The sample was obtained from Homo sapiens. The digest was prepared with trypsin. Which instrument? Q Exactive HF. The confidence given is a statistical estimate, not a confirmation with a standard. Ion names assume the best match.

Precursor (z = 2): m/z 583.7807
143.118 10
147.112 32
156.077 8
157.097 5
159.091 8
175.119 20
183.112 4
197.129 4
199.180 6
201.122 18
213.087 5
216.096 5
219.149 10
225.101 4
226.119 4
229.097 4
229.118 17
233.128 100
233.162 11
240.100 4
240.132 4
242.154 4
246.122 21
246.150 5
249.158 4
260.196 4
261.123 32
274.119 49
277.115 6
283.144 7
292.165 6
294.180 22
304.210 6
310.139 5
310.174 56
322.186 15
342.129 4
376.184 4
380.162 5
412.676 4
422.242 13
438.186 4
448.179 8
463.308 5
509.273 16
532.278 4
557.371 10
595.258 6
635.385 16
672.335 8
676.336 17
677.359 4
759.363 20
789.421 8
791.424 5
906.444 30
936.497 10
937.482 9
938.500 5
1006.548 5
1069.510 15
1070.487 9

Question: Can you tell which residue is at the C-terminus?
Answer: K (lysine).

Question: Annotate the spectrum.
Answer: 147.112 y1 +K | 294.180 y2 +F | 422.242 y4 +GA | 509.273 y5 +S | 672.335 y6 +Y | 759.363 y7 +S | 906.444 y8 +F | 1069.510 y9 +Y | 261.123 b2 +PY | 233.128 a2 | 216.096 int SGA

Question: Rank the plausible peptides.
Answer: PYFSYSGAFK [high]

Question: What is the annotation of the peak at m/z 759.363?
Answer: The ion y7 accounts for m/z 759.363: the last 7 residues (SYSGAFK), charge 1+.

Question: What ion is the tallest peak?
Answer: The ion a2 accounts for m/z 233.128: the first 2 residues (PY), charge 1+, minus CO.